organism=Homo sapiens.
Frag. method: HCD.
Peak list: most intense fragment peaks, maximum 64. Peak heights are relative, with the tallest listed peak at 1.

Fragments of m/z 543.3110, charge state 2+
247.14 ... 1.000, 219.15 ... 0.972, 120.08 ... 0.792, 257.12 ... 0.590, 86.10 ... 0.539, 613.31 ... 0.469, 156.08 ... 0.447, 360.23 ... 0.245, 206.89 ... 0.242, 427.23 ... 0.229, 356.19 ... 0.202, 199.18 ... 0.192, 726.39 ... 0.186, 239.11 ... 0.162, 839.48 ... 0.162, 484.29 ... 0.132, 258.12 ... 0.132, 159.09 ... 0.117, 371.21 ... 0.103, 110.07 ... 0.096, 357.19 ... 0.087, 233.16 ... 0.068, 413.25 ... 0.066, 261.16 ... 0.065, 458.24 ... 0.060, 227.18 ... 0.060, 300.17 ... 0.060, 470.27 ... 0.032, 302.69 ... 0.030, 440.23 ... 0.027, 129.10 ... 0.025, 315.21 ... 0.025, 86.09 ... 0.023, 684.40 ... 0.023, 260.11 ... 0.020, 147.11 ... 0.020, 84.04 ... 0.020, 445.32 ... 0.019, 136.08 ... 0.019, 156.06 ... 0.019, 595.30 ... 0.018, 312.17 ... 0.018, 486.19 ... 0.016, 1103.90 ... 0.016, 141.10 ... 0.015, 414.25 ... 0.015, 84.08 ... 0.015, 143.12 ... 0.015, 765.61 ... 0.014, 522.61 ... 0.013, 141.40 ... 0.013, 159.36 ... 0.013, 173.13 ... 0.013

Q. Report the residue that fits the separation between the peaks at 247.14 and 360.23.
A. The spacing of 113.09 matches leucine or isoleucine (L/I), whose residue mass is 113.08.

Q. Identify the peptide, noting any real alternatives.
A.
1. VFLIWAVTH	confident, 99%

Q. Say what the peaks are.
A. 86.10 -> imm(L/I), 110.07 -> imm(H), 120.08 -> imm(F), 156.08 -> y1, 159.09 -> imm(W), 199.18 -> LI-CO internal, 219.15 -> a2, 227.18 -> LI internal, 233.16 -> FL-CO internal, 239.11 -> y2-H2O, 247.14 -> b2, 257.12 -> y2, 258.12 -> WA internal, 261.16 -> FL internal, 300.17 -> IW internal, 356.19 -> y3, 357.19 -> WAV internal, 360.23 -> b3, 371.21 -> IWA internal, 413.25 -> LIW internal, 427.23 -> y4, 458.24 -> WAVT internal, 470.27 -> IWAV internal, 484.29 -> LIWA internal, 595.30 -> y5-H2O, 613.31 -> y5, 726.39 -> y6, 839.48 -> y7

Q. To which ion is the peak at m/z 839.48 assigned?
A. Assignment for m/z 839.48: y7, i.e. the last 7 residues (LIWAVTH), charge 1+.

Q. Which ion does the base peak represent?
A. For m/z 247.14, the assignment is b2: the first 2 residues (VF), charge 1+.

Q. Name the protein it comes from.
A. Very-long-chain (3R)-3-hydroxyacyl-CoA dehydratase 2 (HACD2, Q6Y1H2), residues 115 to 123.